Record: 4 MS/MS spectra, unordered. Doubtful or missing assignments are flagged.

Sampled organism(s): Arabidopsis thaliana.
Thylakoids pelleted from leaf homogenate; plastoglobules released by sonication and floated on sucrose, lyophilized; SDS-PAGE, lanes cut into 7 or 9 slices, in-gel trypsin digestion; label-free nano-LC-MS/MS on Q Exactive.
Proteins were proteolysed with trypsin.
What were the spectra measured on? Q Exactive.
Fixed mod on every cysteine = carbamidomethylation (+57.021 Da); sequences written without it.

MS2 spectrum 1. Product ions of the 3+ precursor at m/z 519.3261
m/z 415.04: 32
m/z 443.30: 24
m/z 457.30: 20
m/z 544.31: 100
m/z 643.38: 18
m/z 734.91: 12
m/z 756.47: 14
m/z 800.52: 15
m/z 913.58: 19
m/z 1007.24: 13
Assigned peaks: 544.31 y5 | 643.38 y6 +V | 756.47 y7 +L | 800.52 b7 | 913.58 b8 +L | 457.30 b8++
Assignment: KVKVPTFLVPATQK
How sure: about even, 60%

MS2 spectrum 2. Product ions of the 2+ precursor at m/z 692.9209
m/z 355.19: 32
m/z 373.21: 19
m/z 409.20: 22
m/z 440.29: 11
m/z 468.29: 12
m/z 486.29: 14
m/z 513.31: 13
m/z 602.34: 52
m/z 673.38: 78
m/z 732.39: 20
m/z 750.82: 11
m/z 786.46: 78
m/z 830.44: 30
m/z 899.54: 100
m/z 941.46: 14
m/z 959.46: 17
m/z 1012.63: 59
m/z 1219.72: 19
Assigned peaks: 602.34 y6 | 673.38 y7 +A | 786.46 y8 +L | 899.54 y9 +L | 1012.63 y10 +I | 373.21 b4 | 486.29 b5 +I | 355.19 b4-H2O | 468.29 b5-H2O
Assignment: SVSVILLAGGQGKR
How sure: highly likely, 90%
Molecular formula: C60H109N19O18
Intensity explained: 74%
Bond coverage: 5 of 13

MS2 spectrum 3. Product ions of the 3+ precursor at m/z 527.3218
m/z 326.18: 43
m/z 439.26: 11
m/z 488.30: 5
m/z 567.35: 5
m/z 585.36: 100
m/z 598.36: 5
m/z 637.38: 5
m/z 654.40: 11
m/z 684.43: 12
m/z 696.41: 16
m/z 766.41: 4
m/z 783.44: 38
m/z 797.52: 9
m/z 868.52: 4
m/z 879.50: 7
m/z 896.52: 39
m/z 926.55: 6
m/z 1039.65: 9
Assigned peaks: 488.30 y4 | 585.36 y5 +P | 684.43 y6 +V | 797.52 y7 +L | 926.55 y8 +E | 1039.65 y9 +I | 654.40 b6 | 783.44 b7 +E | 896.52 b8 +L | 567.35 y5-H2O | 696.41 y12-H2O++ | 637.38 b6-NH3 | 766.41 b7-NH3 | 879.50 b8-NH3
Assignment: GLQNKIELVPIDLK
How sure: highly likely, 90%
Molecular formula: C72H126N18O21
Intensity explained: 81%
Bond coverage: 6 of 13

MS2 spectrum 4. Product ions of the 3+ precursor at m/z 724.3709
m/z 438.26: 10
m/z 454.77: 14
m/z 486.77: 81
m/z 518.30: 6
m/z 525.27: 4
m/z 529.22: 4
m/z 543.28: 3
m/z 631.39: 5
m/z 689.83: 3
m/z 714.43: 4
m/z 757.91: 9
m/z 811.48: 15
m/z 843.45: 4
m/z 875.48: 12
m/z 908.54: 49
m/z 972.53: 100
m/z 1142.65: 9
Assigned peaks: 518.30 y5 | 631.39 y6 +L | 875.48 y8 +PM[+15.9949] | 972.53 y9 +P | 486.77 y9++ | 1142.65 y11 +GI | 757.91 y15++ | 714.43 y7-CH4SO | 811.48 y8-CH4SO | 908.54 y9-CH4SO | 454.77 y9-CH4SO++
Assignment: GWDQGILGSDGIPPM[+15.9949]LTGGKR
How sure: highly likely, 90%
Molecular formula: C94H151N27O30S
Intensity explained: 91%
Bond coverage: 6 of 20